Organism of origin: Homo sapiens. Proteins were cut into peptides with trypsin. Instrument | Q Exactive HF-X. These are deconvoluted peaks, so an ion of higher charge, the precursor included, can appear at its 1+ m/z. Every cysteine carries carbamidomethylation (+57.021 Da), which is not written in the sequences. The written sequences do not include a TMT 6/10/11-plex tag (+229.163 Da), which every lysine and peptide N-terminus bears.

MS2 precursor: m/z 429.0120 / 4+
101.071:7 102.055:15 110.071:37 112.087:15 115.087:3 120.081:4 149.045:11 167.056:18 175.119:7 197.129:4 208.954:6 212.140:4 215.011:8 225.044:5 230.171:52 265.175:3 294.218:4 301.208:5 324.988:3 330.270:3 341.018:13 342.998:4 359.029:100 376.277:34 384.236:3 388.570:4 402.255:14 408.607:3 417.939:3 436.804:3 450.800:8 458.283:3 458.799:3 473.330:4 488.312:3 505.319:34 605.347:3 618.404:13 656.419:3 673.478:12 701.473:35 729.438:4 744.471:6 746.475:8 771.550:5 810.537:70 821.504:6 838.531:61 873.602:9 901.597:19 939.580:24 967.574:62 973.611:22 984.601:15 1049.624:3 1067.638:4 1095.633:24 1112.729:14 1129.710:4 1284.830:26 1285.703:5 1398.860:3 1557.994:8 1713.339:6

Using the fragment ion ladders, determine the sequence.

The precursor's neutral mass is 1712.019 Da, given m/z 429.0120 and charge 4+.

We read the y series from the C-terminus, starting from water plus a proton (19.018):
y1 376.277: +357.259 = K(+229.16)
y2 505.319: +129.042 = E
y3 618.404: +113.085 = L/I
Mass difference, last y ion to MH+: 1094.62 = a stretch that the mass alone does not identify

b ladder from the N-terminus, baseline proton = 1.007:
b2 701.473: +700.466 = a gap (could be K(+229.16) + N, after taking off the terminal +229.16, in either order)
b3 838.531: +137.058 = H
b4 967.574: +129.043 = E
b5 1095.633: +128.059 = Q
From the last b ion to the whole peptide (MH+ - H2O): 599.38 = a stretch that the mass alone does not identify

Combined: [700.466]HEQLEK. These steps give only the mass of each gap. Read L as L or I.

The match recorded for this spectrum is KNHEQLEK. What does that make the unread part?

700.466 Da is (+229.16)-K(+229.16)N, whose residues add up to 700.464.
Total: 1712.019 Da calculated, 1712.019 Da from the precursor.

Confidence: 0.99
Ion assignments: [(376.277, "y1"), (505.319, "y2"), (618.404, "y3"), (294.218, "b1 2+"), (701.473, "b2"), (838.531, "b3"), (967.574, "b4"), (1095.633, "b5"), (729.438, "y4-NH3"), (821.504, "b3-NH3"), (673.478, "a2"), (810.537, "a3"), (939.580, "a4"), (1067.638, "a5"), (101.071, "Q immonium"), (102.055, "E immonium"), (110.071, "H immonium"), (230.171, "whole tag")]